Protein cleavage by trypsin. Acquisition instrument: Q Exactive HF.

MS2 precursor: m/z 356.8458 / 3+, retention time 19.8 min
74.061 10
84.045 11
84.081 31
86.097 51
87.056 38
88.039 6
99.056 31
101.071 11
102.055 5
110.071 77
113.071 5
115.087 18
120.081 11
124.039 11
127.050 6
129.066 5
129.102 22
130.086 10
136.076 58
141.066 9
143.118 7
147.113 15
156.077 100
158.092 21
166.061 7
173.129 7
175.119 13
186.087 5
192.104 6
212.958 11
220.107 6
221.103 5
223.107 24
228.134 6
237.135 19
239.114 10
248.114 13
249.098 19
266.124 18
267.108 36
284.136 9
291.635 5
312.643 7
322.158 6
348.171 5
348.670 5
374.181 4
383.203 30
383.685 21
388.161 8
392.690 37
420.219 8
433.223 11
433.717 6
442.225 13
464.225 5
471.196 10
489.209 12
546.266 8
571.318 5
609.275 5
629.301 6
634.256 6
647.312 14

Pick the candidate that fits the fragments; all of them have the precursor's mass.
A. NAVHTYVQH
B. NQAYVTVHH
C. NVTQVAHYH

Best fit: A

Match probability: 0.99
Peak annotations: 74.061 Imm-T; 84.045 Imm-Q-NH3; 87.056 a1; 101.071 Imm-Q; 110.071 Imm-H; 136.076 Imm-Y; 156.077 y1; 158.092 a2; 186.087 b2; 192.104 y3++; 221.103 HT-H2O internal; 228.134 VQ internal; 237.135 VH internal; 239.114 HT internal; 266.124 y2-H2O; 267.108 y2-NH3; 284.136 y2; 383.203 y3; 383.685 y6-H2O++; 392.690 y6++; 433.223 y7-H2O++; 442.225 y7++; 546.266 y4; 629.301 y5-H2O; 647.312 y5